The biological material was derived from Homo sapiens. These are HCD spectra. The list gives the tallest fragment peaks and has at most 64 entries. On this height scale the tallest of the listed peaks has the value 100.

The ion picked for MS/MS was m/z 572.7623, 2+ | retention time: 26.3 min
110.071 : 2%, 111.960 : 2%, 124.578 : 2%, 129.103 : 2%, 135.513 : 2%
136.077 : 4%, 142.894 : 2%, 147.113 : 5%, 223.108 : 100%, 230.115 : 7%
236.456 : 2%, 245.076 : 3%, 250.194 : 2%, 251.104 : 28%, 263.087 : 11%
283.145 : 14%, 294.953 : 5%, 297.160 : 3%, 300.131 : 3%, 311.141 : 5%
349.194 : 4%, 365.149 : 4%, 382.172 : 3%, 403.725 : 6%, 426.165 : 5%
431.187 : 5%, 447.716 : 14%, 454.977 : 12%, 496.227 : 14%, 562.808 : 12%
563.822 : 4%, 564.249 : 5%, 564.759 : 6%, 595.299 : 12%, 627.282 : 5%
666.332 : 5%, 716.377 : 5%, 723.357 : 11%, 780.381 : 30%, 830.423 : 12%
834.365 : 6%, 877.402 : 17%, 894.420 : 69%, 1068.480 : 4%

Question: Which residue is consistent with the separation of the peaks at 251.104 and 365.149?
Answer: That is a gap of 114.045, so it matches asparagine (N) (residue mass 114.043).

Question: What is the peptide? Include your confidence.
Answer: {"SYNGGAVM(+15.99)AMK": "90%", "SYNGGAVMAM(+15.99)K": "5%"}

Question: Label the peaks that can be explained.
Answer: 129.103: y1-18, 136.077: Imm-Y, 147.113: y1, 223.108: a2, 251.104: b2, 300.131: int NGGA, 349.194: y3, 365.149: b3, 382.172: y8-17^2, 447.716: y9^2, 496.227: y4, 564.249: p-17^2, 595.299: y5, 666.332: y6, 716.377: y8-64, 723.357: y7, 780.381: y8, 830.423: y9-64, 877.402: y9-17, 894.420: y9

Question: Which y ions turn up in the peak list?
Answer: y1, y3, y4, y5, y6, y7, y8 and y9.

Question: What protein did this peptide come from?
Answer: Proteasome subunit beta type-3 (PSMB3, P49720), residues 5 to 15.